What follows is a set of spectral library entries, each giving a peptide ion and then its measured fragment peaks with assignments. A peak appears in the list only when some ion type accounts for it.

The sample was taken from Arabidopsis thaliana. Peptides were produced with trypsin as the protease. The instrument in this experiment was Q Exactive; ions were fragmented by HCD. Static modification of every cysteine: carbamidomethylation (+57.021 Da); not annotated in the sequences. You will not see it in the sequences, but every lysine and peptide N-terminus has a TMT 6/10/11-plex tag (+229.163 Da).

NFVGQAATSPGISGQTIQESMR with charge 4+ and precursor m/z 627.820
120.080	360	F immonium
155.081	611	PG internal
158.093	163	y1-NH3
175.118	569	y1
186.087	594	GQ internal
230.169	696	cleaved tag
242.114	235	SPG internal
268.167	193	PGI internal
344.214	183	b1
355.199	157	SPGI internal
393.187	264	y3
463.290	144	a2
491.277	999	b2
522.229	298	y4
590.347	944	b3
633.266	223	y5-NH3
647.374	453	b4
650.289	788	y5
747.436	159	a5
763.373	347	y6
775.429	862	b5
846.464	387	b6
864.421	440	y7
917.490	253	b7
1049.492	233	y9
1118.544	155	y10-H2O
1136.527	435	y10
Estimated confidence: 99%

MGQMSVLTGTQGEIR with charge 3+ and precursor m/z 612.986
141.066	109	TG-H2O internal
158.092	102	y1-NH3
159.076	77	TG internal
175.118	559	y1
197.128	75	LT-H2O internal
215.138	104	LT internal
230.115	68	TQ internal
230.169	532	cleaved tag
271.174	85	y2-NH3
288.202	392	y2
292.657	84	y5-H2O 2+
361.209	170	b1
418.233	201	b2
474.269	267	y4
518.296	110	a3
546.288	999	b3
585.306	81	y5-NH3
602.328	211	y5
649.338	152	a4
677.327	559	b4
703.376	165	y6
736.362	239	a5
742.384	114	y7-H2O
746.351	645	b5-H2O
760.392	720	y7
764.361	950	b5
835.438	286	a6
843.437	149	y8-H2O
844.424	95	y8-NH3
845.417	226	b6-H2O
861.437	808	y8
863.430	601	b6
956.507	161	y9-H2O
957.523	105	y9-H2O M+1
974.525	377	y9
1073.586	67	y10
Estimated confidence: 99%